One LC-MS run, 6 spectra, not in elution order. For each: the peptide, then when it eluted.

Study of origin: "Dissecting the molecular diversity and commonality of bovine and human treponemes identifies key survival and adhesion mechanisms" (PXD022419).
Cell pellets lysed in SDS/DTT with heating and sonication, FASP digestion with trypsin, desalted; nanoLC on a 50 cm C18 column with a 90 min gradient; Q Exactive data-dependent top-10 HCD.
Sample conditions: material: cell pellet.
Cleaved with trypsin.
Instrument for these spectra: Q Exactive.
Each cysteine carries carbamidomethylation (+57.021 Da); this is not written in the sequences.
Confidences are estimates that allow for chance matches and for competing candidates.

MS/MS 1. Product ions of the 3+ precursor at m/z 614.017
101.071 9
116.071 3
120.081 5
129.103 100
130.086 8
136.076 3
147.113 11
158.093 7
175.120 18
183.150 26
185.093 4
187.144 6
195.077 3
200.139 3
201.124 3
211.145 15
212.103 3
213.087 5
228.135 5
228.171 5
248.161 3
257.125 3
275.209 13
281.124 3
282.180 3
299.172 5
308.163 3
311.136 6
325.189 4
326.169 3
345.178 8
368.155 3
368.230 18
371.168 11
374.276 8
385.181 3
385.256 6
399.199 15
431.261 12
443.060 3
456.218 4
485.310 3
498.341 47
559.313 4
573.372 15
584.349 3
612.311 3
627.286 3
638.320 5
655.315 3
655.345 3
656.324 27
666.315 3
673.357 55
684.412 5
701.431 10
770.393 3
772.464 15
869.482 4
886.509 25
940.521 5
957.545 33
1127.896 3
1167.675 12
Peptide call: SKETLNPLANAQAQVKK
Certainty: firm, 99%
Could also be: none in contention
Identified fragments: 147.113 -> y1 | 275.209 -> y2 | 374.276 -> y3 | 573.372 -> y5 | 701.431 -> y6 | 772.464 -> y7 | 886.509 -> y8 | 957.545 -> y9 | 1167.675 -> y11 | 584.349 -> y11++ | 345.178 -> b3 | 559.313 -> b5 | 673.357 -> b6 | 770.393 -> b7 | 129.103 -> y1-H2O | 130.086 -> y1-NH3 | 485.310 -> y4-NH3 | 684.412 -> y6-NH3 | 869.482 -> y8-NH3 | 940.521 -> y9-NH3 | 655.345 -> b6-H2O | 656.324 -> b6-NH3 | 183.150 -> internal PL-CO | 200.139 -> internal LN-CO | 211.145 -> internal PL | 212.103 -> internal NP | 228.135 -> internal LN | 228.171 -> internal VK | 257.125 -> internal ANA | 282.180 -> internal PLA | 299.172 -> internal LAN | 325.189 -> internal LNP | 385.181 -> internal ANAQ | 399.199 -> internal AQAQ | 101.071 -> imm Q
RT: 32.7 min

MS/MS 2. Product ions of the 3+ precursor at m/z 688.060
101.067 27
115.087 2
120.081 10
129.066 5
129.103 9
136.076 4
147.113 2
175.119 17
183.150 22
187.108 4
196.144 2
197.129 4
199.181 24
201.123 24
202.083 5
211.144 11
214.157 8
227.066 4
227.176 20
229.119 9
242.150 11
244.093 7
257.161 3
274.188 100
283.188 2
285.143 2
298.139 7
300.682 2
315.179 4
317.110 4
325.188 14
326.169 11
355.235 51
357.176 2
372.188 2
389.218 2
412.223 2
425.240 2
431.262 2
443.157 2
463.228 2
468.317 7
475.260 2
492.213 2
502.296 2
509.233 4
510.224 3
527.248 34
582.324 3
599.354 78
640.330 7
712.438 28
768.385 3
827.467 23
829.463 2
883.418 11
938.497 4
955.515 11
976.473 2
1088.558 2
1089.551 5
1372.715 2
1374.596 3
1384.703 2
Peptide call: LLQIPLNSDIQDIPLDVR
Certainty: firm, 99%
Could also be: none in contention
Identified fragments: 175.119 -> y1 | 274.188 -> y2 | 389.218 -> y3 | 502.296 -> y4 | 599.354 -> y5 | 712.438 -> y6 | 827.467 -> y7 | 955.515 -> y8 | 1384.703 -> y12 | 227.176 -> b2 | 355.235 -> b3 | 468.317 -> b4 | 257.161 -> y2-NH3 | 372.188 -> y3-NH3 | 582.324 -> y5-NH3 | 938.497 -> y8-NH3 | 199.181 -> a2 | 183.150 -> internal IP-CO | 201.123 -> internal DI-CO | 202.083 -> internal NS | 211.144 -> internal IP | 214.157 -> internal LQ-CO | 229.119 -> internal DI | 242.150 -> internal LQ | 244.093 -> internal QD | 317.110 -> internal NSD | 325.188 -> internal PLN | 326.169 -> internal DIP | 357.176 -> internal DIQ | 412.223 -> internal PLNS | 425.240 -> internal PLDV | 527.248 -> internal PLNSD | 640.330 -> internal PLNSDI
RT: 73.0 min

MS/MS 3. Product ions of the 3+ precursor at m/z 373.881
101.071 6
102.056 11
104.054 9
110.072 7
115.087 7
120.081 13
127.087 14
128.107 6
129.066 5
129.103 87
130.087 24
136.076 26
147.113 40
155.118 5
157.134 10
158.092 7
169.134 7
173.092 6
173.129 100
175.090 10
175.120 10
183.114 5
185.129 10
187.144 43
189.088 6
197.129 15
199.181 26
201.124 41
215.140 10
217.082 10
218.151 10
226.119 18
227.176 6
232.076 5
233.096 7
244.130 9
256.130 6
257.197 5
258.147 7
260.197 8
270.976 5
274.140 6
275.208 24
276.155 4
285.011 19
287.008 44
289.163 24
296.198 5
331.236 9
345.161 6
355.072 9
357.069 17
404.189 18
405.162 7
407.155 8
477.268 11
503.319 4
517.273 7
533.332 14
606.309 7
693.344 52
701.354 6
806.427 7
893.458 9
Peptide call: ILSLSESDKK
Certainty: firm, 99%
Could also be: none in contention
Identified fragments: 147.113 -> y1 | 275.208 -> y2 | 477.268 -> y4 | 606.309 -> y5 | 693.344 -> y6 | 806.427 -> y7 | 893.458 -> y8 | 227.176 -> b2 | 129.103 -> y1-H2O | 130.087 -> y1-NH3 | 257.197 -> y2-H2O | 296.198 -> b3-H2O | 199.181 -> a2 | 102.056 -> imm E
RT: 26.5 min

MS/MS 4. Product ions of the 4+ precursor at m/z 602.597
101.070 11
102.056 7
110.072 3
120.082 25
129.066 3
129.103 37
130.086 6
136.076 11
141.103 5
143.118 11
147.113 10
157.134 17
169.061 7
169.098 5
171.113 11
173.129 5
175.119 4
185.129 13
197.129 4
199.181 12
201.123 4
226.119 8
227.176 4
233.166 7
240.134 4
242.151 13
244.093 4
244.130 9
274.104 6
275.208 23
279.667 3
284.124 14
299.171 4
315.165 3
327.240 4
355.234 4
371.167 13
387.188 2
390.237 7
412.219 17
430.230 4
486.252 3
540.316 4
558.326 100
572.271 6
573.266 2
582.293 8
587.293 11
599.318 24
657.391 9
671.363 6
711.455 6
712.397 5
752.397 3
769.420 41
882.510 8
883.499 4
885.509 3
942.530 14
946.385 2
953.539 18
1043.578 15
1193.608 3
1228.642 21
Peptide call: KQVNEIGIAIIGQTGDLVPADKK
Certainty: firm, 99%
Could also be: none in contention
Identified fragments: 147.113 -> y1 | 275.208 -> y2 | 390.237 -> y3 | 558.326 -> y5 | 279.667 -> y5++ | 657.391 -> y6 | 885.509 -> y8 | 942.530 -> y9 | 1043.578 -> y10 | 1228.642 -> y12 | 671.363 -> y13++ | 599.318 -> b5 | 712.397 -> b6 | 769.420 -> b7 | 882.510 -> b8 | 953.539 -> b9 | 129.103 -> y1-H2O | 130.086 -> y1-NH3 | 540.316 -> y5-H2O | 240.134 -> b2-NH3 | 582.293 -> b5-NH3 | 752.397 -> b7-NH3 | 141.103 -> internal PA-CO | 143.118 -> internal IG-CO | 157.134 -> internal IA-CO | 169.098 -> internal PA | 171.113 -> internal IG | 185.129 -> internal IA | 197.129 -> internal VP | 199.181 -> internal II-CO | 227.176 -> internal II | 242.151 -> internal GIA | 244.093 -> internal NE | 244.130 -> internal DK | 274.104 -> internal TGD | 284.124 -> internal PAD | 299.171 -> internal IGQ | 315.165 -> internal ADK | 355.234 -> internal IGIA | 387.188 -> internal TGDL | 412.219 -> internal PADK | 101.070 -> imm Q | 102.056 -> imm E
RT: 53.9 min

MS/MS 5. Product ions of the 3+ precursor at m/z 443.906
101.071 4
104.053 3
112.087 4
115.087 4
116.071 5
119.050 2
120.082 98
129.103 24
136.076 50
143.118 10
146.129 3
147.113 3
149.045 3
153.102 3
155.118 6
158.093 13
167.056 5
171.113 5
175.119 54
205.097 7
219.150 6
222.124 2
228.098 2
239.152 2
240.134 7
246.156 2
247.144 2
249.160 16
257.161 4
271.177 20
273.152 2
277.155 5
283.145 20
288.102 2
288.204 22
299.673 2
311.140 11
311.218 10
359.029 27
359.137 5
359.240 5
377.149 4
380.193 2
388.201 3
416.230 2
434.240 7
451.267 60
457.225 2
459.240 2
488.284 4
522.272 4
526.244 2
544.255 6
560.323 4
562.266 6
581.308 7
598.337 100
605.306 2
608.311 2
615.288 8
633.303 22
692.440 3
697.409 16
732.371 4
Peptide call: KQMSSAVFYLR
Certainty: firm, 99%
Could also be: none in contention
Identified fragments: 175.119 -> y1 | 288.204 -> y2 | 451.267 -> y3 | 598.337 -> y4 | 299.673 -> y4++ | 697.409 -> y5 | 257.161 -> b2 | 388.201 -> b3 | 562.266 -> b5 | 633.303 -> b6 | 732.371 -> b7 | 158.093 -> y1-NH3 | 271.177 -> y2-NH3 | 434.240 -> y3-NH3 | 581.308 -> y4-NH3 | 239.152 -> b2-H2O | 240.134 -> b2-NH3 | 457.225 -> b4-H2O | 544.255 -> b5-H2O | 615.288 -> b6-H2O | 605.306 -> a6 | 143.118 -> internal AV-CO | 171.113 -> internal AV | 219.150 -> internal VF-CO | 247.144 -> internal VF | 249.160 -> internal YL-CO | 277.155 -> internal YL | 283.145 -> internal FY-CO | 311.140 -> internal FY | 377.149 -> internal MSSA | 101.071 -> imm Q | 104.053 -> imm M | 112.087 -> imm R-NH3 | 120.082 -> imm F | 136.076 -> imm Y
RT: 41.6 min

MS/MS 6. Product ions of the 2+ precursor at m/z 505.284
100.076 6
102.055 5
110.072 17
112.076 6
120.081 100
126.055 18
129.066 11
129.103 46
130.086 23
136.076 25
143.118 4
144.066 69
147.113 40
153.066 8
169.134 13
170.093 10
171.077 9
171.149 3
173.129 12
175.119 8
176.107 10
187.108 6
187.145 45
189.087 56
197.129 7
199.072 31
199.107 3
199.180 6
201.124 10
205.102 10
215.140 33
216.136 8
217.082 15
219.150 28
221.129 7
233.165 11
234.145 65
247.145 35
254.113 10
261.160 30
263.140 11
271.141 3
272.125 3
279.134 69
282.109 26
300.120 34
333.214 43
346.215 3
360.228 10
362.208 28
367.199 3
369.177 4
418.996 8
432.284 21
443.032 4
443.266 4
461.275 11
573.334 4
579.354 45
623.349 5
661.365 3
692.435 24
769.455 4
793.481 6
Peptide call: DTTIFVVSK
Certainty: firm, 99%
Could also be: none in contention
Identified fragments: 147.113 -> y1 | 234.145 -> y2 | 333.214 -> y3 | 432.284 -> y4 | 579.354 -> y5 | 692.435 -> y6 | 793.481 -> y7 | 217.082 -> b2 | 129.103 -> y1-H2O | 130.086 -> y1-NH3 | 216.136 -> y2-H2O | 199.072 -> b2-H2O | 300.120 -> b3-H2O | 189.087 -> a2 | 187.108 -> internal VS | 187.145 -> internal TI-CO | 197.129 -> internal TI-H2O | 215.140 -> internal TI | 219.150 -> internal FV-CO | 233.165 -> internal IF-CO | 247.145 -> internal FV | 261.160 -> internal IF | 346.215 -> internal FVV | 360.228 -> internal IFV | 362.208 -> internal TIF | 461.275 -> internal TIFV | 120.081 -> imm F
RT: 47.1 min